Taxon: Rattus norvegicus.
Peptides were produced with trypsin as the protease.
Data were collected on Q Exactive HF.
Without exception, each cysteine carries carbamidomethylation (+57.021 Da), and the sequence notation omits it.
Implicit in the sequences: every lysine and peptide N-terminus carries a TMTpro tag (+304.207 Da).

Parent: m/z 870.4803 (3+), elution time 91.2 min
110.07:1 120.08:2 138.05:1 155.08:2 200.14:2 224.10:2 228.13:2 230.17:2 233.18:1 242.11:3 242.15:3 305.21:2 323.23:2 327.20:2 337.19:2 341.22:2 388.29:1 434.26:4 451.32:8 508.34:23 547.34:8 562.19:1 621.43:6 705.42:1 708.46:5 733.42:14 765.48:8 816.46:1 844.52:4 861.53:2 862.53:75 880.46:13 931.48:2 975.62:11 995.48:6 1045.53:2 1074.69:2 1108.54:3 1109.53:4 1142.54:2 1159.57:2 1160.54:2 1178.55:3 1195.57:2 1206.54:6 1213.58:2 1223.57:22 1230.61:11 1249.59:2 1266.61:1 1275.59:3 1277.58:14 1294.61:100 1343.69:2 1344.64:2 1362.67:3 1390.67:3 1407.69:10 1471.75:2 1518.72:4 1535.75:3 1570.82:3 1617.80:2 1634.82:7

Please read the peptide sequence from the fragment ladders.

The precursor ion (m/z 870.4803, charge 3+) has a neutral mass of 2608.419 Da.

The y ladder begins at 19.018 (water plus a proton) and is read from the C-terminus:
y1 451.32: +432.30 = K(+304.21)
y2 508.34: +57.02 = G
y3 621.43: +113.09 = L/I
y4 708.46: +87.03 = S
y5 765.48: +57.02 = G
y6 862.53: +97.05 = P
y7 975.62: +113.09 = L/I
y8 1074.69: +99.07 = V
Subtract the last y ion from the whole peptide (MH+): 1534.74 = residues not identified by this step

Here is the b series, read from the N-terminus and starting from a proton (1.007):
b1 434.26: +433.25 = E with the terminal +304.21
b2 547.34: +113.08 = L/I
b3 733.42: +186.08 = W
b4 880.46: +147.04 = M(+15.99)
b5 995.48: +115.02 = D
b6 1109.53: +114.05 = N
b7 1223.57: +114.04 = N
b8 1294.61: +71.04 = A
b9 1407.69: +113.08 = L/I
b10 1535.75: +128.06 = Q
b11 1634.82: +99.07 = V

ELWM[Oxidation]DNNALQVLPGSIGK, calculated mass 2608.418 Da, is the peptide that was matched. The steps do not tell L from I, so the letters chosen there are not shown by the ladders.

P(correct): 99%
Peak assignments:
451.32  y1+
508.34  y2+
621.43  y3+
708.46  y4+
765.48  y5+
862.53  y6+
975.62  y7+
1074.69  y8+
434.26  b1+
547.34  b2+
733.42  b3+
880.46  b4+
995.48  b5+
1109.53  b6+
1223.57  b7+
1294.61  b8+
1407.69  b9+
1535.75  b10+
1634.82  b11+
844.52  y6-H2O+
816.46  b4-CH4SO+
931.48  b5-CH4SO+
1045.53  b6-CH4SO+
1159.57  b7-CH4SO+
1206.54  b7-NH3+
1230.61  b8-CH4SO+
1277.58  b8-NH3+
1343.69  b9-CH4SO+
1390.67  b9-NH3+
1471.75  b10-CH4SO+
1518.72  b10-NH3+
1570.82  b11-CH4SO+
1617.80  b11-NH3+
705.42  a3+
1195.57  a7+
1266.61  a8+
155.08  internal PG
200.14  internal QV-CO
224.10  internal PGS-H2O
228.13  internal QV
242.11  internal PGS
242.15  internal LQ
341.22  internal LQV
305.21  cleaved tag